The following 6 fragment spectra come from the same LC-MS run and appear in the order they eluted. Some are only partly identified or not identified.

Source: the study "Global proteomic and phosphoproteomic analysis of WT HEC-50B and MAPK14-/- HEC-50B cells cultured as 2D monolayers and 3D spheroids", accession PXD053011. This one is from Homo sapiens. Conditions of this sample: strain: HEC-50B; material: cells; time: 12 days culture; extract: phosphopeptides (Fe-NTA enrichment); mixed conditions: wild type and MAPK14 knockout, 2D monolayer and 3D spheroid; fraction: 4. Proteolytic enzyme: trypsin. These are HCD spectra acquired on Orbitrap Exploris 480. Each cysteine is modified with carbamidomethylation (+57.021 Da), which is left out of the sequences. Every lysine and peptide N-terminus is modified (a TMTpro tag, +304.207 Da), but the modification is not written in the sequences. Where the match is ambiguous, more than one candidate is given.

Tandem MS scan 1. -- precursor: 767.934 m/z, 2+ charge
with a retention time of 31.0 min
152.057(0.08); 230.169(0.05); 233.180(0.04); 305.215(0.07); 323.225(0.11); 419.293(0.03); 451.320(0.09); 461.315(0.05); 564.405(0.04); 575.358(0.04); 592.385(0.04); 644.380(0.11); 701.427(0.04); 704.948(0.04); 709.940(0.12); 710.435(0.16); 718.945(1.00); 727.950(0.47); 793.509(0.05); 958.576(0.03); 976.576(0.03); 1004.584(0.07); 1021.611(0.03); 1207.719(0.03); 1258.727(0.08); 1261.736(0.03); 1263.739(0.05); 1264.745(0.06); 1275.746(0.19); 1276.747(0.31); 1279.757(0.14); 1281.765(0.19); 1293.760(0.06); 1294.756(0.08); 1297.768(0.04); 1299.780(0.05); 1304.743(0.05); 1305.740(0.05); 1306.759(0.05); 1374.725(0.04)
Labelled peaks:
ion	m/z
y1+ +K	451.320
y2+ +L	564.405
y4+ +TQ	793.509
b1+ +R	461.315
b2+ +N	575.358
y6-H3PO4+	976.576
b3-H3PO4+	644.380
p-H3PO4++	718.945
tag ion	305.215
Candidates, best first:
1. RNS(ph)TQLK (confident, 98%)
Elemental formula: C50[13C]14H114N15[15N]4O21P
Protein's organism: Homo sapiens

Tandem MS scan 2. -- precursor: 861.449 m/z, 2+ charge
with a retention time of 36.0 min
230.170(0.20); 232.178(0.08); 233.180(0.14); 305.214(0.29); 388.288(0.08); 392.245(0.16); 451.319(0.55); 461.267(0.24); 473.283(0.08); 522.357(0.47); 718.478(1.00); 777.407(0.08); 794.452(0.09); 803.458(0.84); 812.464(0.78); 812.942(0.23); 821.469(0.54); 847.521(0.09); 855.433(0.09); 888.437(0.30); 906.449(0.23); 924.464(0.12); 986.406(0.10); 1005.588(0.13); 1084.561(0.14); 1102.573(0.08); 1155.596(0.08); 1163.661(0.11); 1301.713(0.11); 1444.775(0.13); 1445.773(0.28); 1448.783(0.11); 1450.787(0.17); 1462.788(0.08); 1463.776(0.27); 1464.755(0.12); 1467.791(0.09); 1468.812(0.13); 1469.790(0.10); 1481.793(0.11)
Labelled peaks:
ion	m/z
y1+ +K	451.319
y2+ +A	522.357
y4+ +PV	718.478
y5+ +E	847.521
y7+ +GT	1005.588
y9+ +GT	1163.661
b1+ +S	392.245
b2-H3PO4+	461.267
b6-H3PO4+	777.407
b7-H3PO4+	906.449
b7-H2O+	986.406
b9-H3PO4+	1102.573
p-H3PO4++	812.464
tag ion	305.214
Candidates, best first:
1. SS(ph)GTGTEPVAK (fairly confident, 95%)
Elemental formula: C58[13C]14H123N14[15N]4O27P
Protein's organism: Homo sapiens

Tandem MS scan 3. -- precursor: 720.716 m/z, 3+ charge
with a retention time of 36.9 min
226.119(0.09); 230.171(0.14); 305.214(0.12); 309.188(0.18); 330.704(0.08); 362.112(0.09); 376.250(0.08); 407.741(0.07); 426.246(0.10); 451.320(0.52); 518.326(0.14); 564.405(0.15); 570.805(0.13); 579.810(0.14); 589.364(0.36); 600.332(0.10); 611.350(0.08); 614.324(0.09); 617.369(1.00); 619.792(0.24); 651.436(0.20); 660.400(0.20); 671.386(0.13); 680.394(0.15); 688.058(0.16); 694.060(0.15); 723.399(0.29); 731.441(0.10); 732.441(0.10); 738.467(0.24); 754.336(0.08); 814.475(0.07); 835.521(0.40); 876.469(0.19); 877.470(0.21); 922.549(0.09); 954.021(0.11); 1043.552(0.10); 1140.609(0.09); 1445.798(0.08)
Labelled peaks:
ion	m/z
y1+ +K	451.320
y2+ +L	564.405
y3+ +S	651.436
y4+ +S	738.467
y5+ +P	835.521
y6+ +S	922.549
y12+	1445.798
y12++	723.399
b9++	619.792
b3-H3PO4+	617.369
b3-H3PO4++	309.188
b9-H3PO4+	1140.609
b9-H3PO4++	570.805
b10-H3PO4++	614.324
p-H3PO4+++	688.058
int. S(ph)PP	362.112
tag ion	305.214
Candidates, best first:
1. RSS(ph)PPSAGNSPSSLK (fairly confident, 85%)
2. RS(ph)SPPSAGNSPSSLK (doubtful, 10%)
These differ only in where the modification sits.
Elemental formula: C76[13C]14H153N22[15N]4O32P
Protein's organism: Homo sapiens

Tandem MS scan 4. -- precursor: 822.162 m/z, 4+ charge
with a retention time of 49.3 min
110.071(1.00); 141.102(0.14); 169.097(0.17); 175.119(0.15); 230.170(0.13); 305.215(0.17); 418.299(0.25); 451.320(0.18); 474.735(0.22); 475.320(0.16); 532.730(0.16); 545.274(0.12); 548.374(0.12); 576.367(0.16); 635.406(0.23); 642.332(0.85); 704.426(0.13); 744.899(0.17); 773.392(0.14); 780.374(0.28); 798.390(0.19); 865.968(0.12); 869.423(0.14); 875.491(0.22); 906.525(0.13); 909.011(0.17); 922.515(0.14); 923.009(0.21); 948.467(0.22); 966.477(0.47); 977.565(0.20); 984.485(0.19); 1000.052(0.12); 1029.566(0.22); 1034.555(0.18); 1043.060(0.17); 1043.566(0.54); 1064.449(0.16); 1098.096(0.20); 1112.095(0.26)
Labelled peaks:
ion	m/z
y1+ +R	175.119
y5+	545.274
y6+ +P	642.332
y10+	1064.449
y10++	532.730
b1+ +I	418.299
b2+ +G	475.320
b3+ +T	576.367
b4+ +Q	704.426
b6+ +GN	875.491
b14++	865.968
b15++ +L	922.515
b18++ +PGS	1043.060
y8-H3PO4+	798.390
y9-H3PO4+	869.423
y10-H3PO4+	966.477
b12-NH3++	744.899
b18-NH3++	1034.555
a3+	548.374
int. PA-CO	141.102
int. PA	169.097
imm H	110.071
tag ion	305.215
b15++ iso1	923.009
Candidates, best first:
1. IGTQGNVNFGGRPQLPGSHPASS(ph)PAQGNR (fairly confident, 85%)
2. IGTQGNVNFGGRPQLPGSHPAS(ph)SPAQGNR (doubtful, 10%)
These differ only in where the modification sits.
Elemental formula: C130[13C]7H219N44[15N]2O46P
Protein's organism: Homo sapiens

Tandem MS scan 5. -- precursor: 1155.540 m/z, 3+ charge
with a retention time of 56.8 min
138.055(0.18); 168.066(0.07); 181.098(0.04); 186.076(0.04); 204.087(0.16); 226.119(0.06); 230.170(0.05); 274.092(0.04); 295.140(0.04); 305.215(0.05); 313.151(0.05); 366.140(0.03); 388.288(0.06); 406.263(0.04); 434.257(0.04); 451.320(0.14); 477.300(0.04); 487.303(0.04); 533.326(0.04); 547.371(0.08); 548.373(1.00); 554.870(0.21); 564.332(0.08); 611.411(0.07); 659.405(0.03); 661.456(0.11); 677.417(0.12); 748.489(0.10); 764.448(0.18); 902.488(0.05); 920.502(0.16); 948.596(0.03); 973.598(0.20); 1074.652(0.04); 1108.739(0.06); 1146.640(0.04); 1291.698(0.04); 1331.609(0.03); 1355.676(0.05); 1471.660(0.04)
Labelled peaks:
ion	m/z
y1+ +K	451.320
y2+ +P	548.373
y3+ +L	661.456
y4+ +S	748.489
y6+ +PQ	973.598
y6++	487.303
y7+ +T	1074.652
y9+ +GC	1291.698
b1+ +T	406.263
b2+ +A	477.300
b3+ +S	564.332
b4+ +I	677.417
b5+ +S	764.448
b10+	1331.609
b4-H2O+	659.405
b7-H3PO4+	920.502
b12-H3PO4+	1471.660
int. PQ	226.119
int. PQS-H2O	295.140
int. PQS	313.151
tag ion	305.215
Candidates, best first:
1. TASISSS(ph)PSEGT(ph)PTVGSYGCTPQSLPK (tentative, 55%)
2. TASISS(ph)SPSEGT(ph)PTVGSYGCTPQSLPK (doubtful, 20%)
These differ only in where the modification sits.

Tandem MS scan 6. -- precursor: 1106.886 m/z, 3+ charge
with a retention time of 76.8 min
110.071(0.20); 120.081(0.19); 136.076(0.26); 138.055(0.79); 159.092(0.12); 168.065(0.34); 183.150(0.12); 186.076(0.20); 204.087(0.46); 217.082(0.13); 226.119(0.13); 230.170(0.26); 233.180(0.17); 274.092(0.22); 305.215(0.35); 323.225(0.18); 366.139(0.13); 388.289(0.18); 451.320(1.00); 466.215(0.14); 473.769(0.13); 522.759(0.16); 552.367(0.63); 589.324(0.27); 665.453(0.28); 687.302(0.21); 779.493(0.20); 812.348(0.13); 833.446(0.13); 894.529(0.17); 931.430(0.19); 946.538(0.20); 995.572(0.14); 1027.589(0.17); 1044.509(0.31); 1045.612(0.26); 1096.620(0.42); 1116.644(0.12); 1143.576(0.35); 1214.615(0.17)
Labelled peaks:
ion	m/z
y1+ +K	451.320
y2+ +T	552.367
y3+ +L	665.453
y4+ +N	779.493
y5+ +D	894.529
y6+ +T	995.572
y7+ +T	1096.620
b3+ +TS(ph)N	687.302
b5+ +PF	931.430
b6+ +L	1044.509
b7+ +V	1143.576
b8+ +A	1214.615
b3-H3PO4+	589.324
b5-H3PO4+	833.446
b6-H3PO4+	946.538
b7-H3PO4+	1045.612
b8-H3PO4+	1116.644
int. SE	217.082
imm F	120.081
imm Y	136.076
tag ion	305.215
Candidates, best first:
1. TS(ph)NPFLVAAQDSETDYVTTDNLTK (leaning, 70%)
2. T(ph)SNPFLVAAQDSETDYVTTDNLTK (doubtful, 25%)
These differ only in where the modification sits.
Protein's organism: Homo sapiens